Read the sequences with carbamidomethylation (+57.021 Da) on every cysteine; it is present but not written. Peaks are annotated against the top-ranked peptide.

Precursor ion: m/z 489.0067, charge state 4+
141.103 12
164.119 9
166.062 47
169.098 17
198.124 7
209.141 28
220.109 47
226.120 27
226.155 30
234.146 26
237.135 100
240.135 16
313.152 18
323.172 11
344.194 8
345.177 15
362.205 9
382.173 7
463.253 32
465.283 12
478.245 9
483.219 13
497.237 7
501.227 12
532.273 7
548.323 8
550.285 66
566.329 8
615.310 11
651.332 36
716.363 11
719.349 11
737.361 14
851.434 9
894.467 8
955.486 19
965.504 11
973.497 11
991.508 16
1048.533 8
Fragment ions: b2 237.14, y5 550.29, y6 651.33, y4 463.25, PK internal 226.16, a2 209.14, PQ internal 226.12, y2 234.15, PQS internal 313.15, PA internal 169.10, y10 991.51, PAA internal 240.14, y3-17 345.18, b7 737.36, PKPAA internal 465.28, PA-28 internal 141.10, y10-18 973.50, b7-18 719.35, b17-18(2+) 851.43, y3 362.21, y3-18 344.19, PKPAAT internal 566.33, PQ-28 internal 198.12, y5-18 532.27
Proposed peptide: VHPQSSTPKPAATTSTQSK [0.99]
Theoretical neutral mass: 1951.9963 Da
Bonds covered: 8 of 18
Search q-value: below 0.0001
Neutral mass: 1951.998 Da

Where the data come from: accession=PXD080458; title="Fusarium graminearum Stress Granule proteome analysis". The biological material was derived from Fusarium graminearum. Experimental condition: extract: stress granule-enriched fraction. enzyme=trypsin. The peptides were measured on Q Exactive.